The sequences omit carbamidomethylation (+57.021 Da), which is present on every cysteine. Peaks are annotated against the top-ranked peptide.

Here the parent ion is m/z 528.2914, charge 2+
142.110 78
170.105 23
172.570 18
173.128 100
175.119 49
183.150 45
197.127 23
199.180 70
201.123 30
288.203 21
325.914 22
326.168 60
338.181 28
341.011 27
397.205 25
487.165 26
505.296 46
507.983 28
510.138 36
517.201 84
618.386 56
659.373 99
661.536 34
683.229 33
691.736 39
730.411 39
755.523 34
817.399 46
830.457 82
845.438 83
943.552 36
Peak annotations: 175.119 is y1; 183.150 is a2; 288.203 is y2; 326.168 is b3; 397.205 is b4; 659.373 is y5; 730.411 is y6; 845.438 is y7
Candidate: PLDAPHHLR (firm)
Intensity explained: 30%
Measured neutral mass: 1054.568 Da
Order not shown by the fragments: P1-L2, P5-H7

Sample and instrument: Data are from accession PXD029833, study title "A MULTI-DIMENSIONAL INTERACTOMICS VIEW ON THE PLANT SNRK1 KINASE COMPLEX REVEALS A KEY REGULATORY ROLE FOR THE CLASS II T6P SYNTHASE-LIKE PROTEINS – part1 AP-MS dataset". Source organism: Arabidopsis thaliana. The protease here was trypsin.